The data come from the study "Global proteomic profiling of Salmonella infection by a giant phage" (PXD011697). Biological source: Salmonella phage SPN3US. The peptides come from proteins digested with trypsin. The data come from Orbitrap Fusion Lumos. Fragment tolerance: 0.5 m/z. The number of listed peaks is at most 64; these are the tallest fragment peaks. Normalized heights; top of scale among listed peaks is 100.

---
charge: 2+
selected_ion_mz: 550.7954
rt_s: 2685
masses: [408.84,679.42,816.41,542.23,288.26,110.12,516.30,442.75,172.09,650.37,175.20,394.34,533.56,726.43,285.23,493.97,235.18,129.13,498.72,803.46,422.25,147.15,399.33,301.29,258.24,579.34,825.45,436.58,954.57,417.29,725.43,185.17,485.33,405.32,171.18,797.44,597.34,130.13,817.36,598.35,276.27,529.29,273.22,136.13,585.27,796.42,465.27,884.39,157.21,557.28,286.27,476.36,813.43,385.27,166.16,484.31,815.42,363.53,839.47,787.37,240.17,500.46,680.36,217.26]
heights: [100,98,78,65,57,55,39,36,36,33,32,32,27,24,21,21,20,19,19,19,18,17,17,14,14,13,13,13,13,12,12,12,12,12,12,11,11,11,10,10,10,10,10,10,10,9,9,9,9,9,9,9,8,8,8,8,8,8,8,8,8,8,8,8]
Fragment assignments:
110.12 → imm H
136.13 → imm Y
157.21 → y1-18
172.09 → b2
175.20 → y1
285.23 → b3
288.26 → y2
405.32 → b4-17
408.84 → y6(2+)
417.29 → y3
422.25 → b4
465.27 → y7(2+)
493.97 → y8(2+)
516.30 → y4
542.23 → prec-18(2+)
557.28 → a5
585.27 → b5
679.42 → y5
680.36 → y5+i
796.42 → b7-17
813.43 → b7
816.41 → y6
817.36 → y6+i
Assignment: NGLHYVELR
Posterior probability: 0.99
Modifications: none; Calculated mass: 1099.5774 Da; Intensity explained: 56%